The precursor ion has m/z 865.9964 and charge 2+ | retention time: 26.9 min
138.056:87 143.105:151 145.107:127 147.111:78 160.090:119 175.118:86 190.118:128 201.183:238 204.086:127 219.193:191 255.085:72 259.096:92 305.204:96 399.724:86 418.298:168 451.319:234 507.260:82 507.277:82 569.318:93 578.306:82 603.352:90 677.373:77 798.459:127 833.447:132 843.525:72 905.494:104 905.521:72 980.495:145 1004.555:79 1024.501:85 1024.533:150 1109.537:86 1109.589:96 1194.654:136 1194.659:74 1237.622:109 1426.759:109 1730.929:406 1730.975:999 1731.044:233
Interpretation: (itraq8)-SN(deam)AVVEVFEK(itraq8) [medium, 80%]
Assignments: 451.32 is y1, 507.28 is b2, 578.31 is b3, 677.37 is b4, 905.49 is b6, 1004.56 is b7, 1730.98 is precursor

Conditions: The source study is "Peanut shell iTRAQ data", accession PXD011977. The origin of the sample is Arachis hypogaea. Sample details: run type: fraction series; material: shell; extract: high-pH reversed-phase peptide fraction; itraq channels: mixed treatment conditions. The proteins were cleaved with trypsin. Run on TripleTOF 5600.